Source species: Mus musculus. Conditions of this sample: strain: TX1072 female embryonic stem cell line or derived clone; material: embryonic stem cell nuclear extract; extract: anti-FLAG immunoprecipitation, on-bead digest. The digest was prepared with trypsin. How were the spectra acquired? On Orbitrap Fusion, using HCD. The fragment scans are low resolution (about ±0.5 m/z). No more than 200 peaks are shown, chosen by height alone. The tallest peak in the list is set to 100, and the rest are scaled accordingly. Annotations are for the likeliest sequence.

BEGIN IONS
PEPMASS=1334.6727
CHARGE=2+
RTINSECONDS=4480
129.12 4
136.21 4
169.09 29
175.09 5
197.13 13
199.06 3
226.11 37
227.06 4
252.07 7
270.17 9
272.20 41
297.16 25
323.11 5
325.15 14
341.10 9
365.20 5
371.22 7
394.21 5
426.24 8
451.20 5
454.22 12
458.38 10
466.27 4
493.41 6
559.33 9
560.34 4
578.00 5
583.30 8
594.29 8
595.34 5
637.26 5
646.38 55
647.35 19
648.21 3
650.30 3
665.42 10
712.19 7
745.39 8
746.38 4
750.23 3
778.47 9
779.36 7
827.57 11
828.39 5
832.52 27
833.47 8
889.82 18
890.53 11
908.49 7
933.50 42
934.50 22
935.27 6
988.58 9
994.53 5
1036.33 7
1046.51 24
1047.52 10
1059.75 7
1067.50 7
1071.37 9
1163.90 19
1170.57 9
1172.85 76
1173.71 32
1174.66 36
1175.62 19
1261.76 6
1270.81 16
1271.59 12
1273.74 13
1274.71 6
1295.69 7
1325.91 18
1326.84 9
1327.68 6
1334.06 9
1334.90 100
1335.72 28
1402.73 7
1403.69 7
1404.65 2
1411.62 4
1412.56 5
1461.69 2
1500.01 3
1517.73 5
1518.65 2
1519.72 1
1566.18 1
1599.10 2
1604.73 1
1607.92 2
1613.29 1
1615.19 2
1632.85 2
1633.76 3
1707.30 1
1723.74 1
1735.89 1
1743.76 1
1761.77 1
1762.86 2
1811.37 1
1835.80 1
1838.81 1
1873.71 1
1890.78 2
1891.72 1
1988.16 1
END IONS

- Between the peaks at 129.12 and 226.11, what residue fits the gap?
  The peaks are 96.99 apart, matching proline (P) with residue mass 97.05.

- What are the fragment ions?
  y(22)++ 1172.85; y(6) 646.38; y(9) 933.50; y(2) 272.20; b(3) 226.11; y(11) 1174.66; y(8) 832.52; a(4) 297.16; y(10) 1046.51; y(9) isotope 934.50; y(11) isotope 1175.62; prec-H2O++ 1325.91; y(24)++ 1270.81; b(4) 325.15; y(12) 1273.74; y(4) 458.38; b(8) 665.42; y(10) isotope 1047.52; y(5) 559.33; b(9) 778.47; y(8) isotope 833.47; b(7) 594.29; y(7) 745.39; y(13) isotope 1403.69; y(13) 1402.73; y(3) 371.22; b(6) 493.41; y(24)-H2O++ 1261.76; y(12) isotope 1274.71; y(1) 175.09; a(5) 394.21; y(14) 1517.73; a(8) 637.26; b(2) 129.12; y(7) isotope 746.38; y(5) isotope 560.34; y(14) isotope 1518.65; y(15) 1632.85; y(17) 1890.78; b(16)-H2O 1604.73; b(17) 1735.89; y(17) isotope 1891.72

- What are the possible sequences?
  GAPVPATALEEDDEVQITSVSTSVPR (prob. 99%)